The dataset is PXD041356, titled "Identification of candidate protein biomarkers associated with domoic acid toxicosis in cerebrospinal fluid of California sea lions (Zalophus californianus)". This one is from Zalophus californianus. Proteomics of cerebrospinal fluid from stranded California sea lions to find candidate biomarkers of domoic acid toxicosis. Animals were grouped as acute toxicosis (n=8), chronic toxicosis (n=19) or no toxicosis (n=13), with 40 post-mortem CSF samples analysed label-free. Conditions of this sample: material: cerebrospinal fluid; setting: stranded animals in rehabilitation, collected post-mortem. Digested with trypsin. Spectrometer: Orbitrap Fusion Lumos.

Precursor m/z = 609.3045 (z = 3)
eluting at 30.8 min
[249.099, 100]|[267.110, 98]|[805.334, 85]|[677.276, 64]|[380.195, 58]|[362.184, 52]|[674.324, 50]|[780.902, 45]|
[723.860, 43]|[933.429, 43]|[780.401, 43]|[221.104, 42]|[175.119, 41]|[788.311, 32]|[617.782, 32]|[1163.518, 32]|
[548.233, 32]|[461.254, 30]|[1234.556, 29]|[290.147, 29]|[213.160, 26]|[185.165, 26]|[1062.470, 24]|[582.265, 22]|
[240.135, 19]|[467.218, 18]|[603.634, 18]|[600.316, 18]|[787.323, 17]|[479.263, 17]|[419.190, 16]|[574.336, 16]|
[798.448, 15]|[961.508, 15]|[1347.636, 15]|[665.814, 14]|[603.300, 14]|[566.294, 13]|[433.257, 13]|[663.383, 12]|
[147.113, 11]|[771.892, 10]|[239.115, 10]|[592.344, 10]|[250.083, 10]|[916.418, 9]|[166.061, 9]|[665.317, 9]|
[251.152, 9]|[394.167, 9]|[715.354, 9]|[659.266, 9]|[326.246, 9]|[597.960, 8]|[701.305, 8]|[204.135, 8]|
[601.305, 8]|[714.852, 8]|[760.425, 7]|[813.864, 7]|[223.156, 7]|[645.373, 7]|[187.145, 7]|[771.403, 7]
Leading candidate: EHLVLATEKQEEEDR
Probability correct: 0.99
Modified residues: none
Elemental formula: C76H124N22O30
Mass error: +3.4 ppm
Matched intensity: 87%
Backbone bonds with an ion: 14 of 14
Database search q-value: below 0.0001
Protein's organism: Zalophus californianus
Order not shown by the fragments: none
Identified fragments:
175.119: y1
290.147: y2
419.190: y3
548.233: y4
677.276: y5
805.334: y6
933.429: y7
467.218: y7^2+
1062.470: y8
1163.518: y9
582.265: y9^2+
1234.556: y10
617.782: y10^2+
1347.636: y11
674.324: y11^2+
723.860: y12^2+
780.401: y13^2+
566.294: y14^3+
267.110: b2
380.195: b3
479.263: b4
240.135: b4^2+
592.344: b5
663.383: b6
659.266: y5-18
787.323: y6-18
788.311: y6-17
394.167: y6-18^2+
665.317: y11-18^2+
665.814: y11-17^2+
714.852: y12-18^2+
771.403: y13-18^2+
771.892: y13-17^2+
249.099: b2-18
362.184: b3-18
461.254: b4-18
574.336: b5-18
645.373: b6-18
239.115: a2
603.300: precursor-18^3+
603.634: precursor-17^3+
185.165: int(LV-28)
213.160: int(LV)
223.156: int(HL-28)
251.152: int(HL)
326.246: int(LVL)
715.354: y12-18^2+ iso1
780.902: y13^2+ iso1